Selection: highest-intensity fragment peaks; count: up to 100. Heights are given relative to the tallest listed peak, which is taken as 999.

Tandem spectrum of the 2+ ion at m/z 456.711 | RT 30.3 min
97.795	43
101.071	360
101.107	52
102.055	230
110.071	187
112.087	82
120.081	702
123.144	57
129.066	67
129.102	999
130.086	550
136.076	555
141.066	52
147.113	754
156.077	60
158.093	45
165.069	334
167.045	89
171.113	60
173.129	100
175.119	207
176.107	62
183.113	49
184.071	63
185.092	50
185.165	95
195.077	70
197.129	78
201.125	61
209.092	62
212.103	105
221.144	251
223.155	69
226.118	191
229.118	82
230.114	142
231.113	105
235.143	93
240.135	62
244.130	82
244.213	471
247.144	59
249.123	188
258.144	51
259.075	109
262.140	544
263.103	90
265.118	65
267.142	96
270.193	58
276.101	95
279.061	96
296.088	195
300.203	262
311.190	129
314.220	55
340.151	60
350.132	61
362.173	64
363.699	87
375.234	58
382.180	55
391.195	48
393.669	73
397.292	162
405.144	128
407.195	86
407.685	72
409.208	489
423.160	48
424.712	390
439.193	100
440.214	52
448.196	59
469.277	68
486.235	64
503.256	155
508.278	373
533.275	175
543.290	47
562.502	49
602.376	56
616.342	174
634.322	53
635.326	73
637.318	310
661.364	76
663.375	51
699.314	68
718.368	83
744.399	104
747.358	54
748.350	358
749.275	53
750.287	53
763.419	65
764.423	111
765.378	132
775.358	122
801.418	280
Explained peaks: {"y1": 147.113, "y2": 262.140, "y3": 409.208, "y4": 508.278, "y5": 637.318, "y6": 765.378, "b2": 276.101, "b3": 405.144, "y1-H2O": 129.102, "y1-NH3": 130.086, "y2-H2O": 244.130, "y3-H2O": 391.195, "y6-NH3": 748.350, "b2-CH4SO": 212.103, "b2-NH3": 259.075, "b4-CH4SO": 440.214, "b6-NH3": 749.275, "p-CH4SO 2+": 424.712, "p-NH3 2+": 448.196, "internal VFD": 362.173, "immonium Q": 101.071, "immonium K": 101.107, "immonium E": 102.055, "immonium F": 120.081}
Assignment: M[Oxidation]QEVFDK (99%)
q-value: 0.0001 | Source protein: Polyadenylate-binding protein, putative (EHI_033250, C4M6Y2) | Order not fixed by the main ion series: none

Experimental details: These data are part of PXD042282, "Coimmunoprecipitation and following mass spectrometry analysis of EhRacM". The analysed material came from Entamoeba histolytica HM-1:IMSS. Experimental condition: strain: HM-1:IMSS; material: trophozoites; genotype: HA-EhRacM overexpression; treatment: DSP crosslinking; medium: BIS medium; extract: anti-HA co-immunoprecipitation eluate. Protease for the digest: trypsin. Run on Orbitrap Fusion Lumos.